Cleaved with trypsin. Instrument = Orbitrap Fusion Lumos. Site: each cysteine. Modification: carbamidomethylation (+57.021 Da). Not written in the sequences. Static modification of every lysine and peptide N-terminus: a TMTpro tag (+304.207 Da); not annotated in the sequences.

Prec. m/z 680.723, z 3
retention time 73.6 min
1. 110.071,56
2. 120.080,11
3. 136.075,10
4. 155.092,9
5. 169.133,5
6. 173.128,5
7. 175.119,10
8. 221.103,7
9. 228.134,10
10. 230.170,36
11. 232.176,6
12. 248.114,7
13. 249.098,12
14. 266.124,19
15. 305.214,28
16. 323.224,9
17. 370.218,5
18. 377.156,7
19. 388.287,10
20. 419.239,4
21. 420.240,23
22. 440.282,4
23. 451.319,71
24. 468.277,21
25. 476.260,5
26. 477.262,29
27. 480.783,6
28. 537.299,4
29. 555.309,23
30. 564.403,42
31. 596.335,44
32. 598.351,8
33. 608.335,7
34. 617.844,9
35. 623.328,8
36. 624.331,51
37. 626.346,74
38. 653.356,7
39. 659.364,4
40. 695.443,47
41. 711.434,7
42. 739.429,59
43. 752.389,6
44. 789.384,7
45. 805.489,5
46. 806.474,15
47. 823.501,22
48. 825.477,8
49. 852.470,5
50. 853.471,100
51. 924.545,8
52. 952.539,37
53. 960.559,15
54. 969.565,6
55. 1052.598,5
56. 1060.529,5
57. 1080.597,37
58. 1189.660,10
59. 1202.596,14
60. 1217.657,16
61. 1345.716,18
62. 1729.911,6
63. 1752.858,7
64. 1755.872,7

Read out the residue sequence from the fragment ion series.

Since the precursor at m/z 680.723 has charge 3+, its neutral mass is 2039.147 Da.

Here is the y series, read from the C-terminus and starting from water plus a proton (19.018):
y1 451.319: +432.301 = K(+304.21)
y2 564.403: +113.084 = L/I
y3 695.443: +131.040 = M
y4 823.501: +128.058 = Q
y5 960.559: +137.058 = H
Delta mass, final y ion to intact peptide (MH+): 1079.60 = an unassigned stretch

The b series is read from the N-terminus and starts from a proton (1.007):
b1 468.277: +467.270 = Y with the terminal +304.21
b2 555.309: +87.032 = S
b3 626.346: +71.037 = A
b4 739.429: +113.083 = L/I
b5 853.471: +114.042 = N
b6 952.539: +99.068 = V
b7 1080.597: +128.058 = Q
b8 1217.657: +137.060 = H
b9 1345.716: +128.059 = Q
From the final b ion to the full peptide (MH+, water subtracted): 676.43 = an unassigned stretch

We match the spectrum to YSALNVQHQMLK, calculated mass 2039.148 Da. Caveat: nothing in these steps tells L from I.

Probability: 99%
Annotated peaks: [(110.071, "Imm-H"), (136.075, "Imm-Y"), (228.134, "LN internal"), (266.124, "QH internal"), (305.214, "tag ion"), (440.282, "a(1)"), (451.319, "y(1)"), (468.277, "b(1)"), (480.783, "y(5)^2"), (537.299, "b(2)-H2O"), (555.309, "b(2)"), (564.403, "y(2)"), (598.351, "a(3)"), (608.335, "b(3)-H2O"), (626.346, "b(3)"), (695.443, "y(3)"), (711.434, "a(4)"), (739.429, "b(4)"), (805.489, "y(4)-H2O"), (806.474, "y(4)-NH3"), (823.501, "y(4)"), (825.477, "a(5)"), (853.471, "b(5)"), (924.545, "a(6)"), (952.539, "b(6)"), (960.559, "y(5)"), (1052.598, "a(7)"), (1080.597, "b(7)"), (1189.660, "a(8)"), (1217.657, "b(8)"), (1345.716, "b(9)")]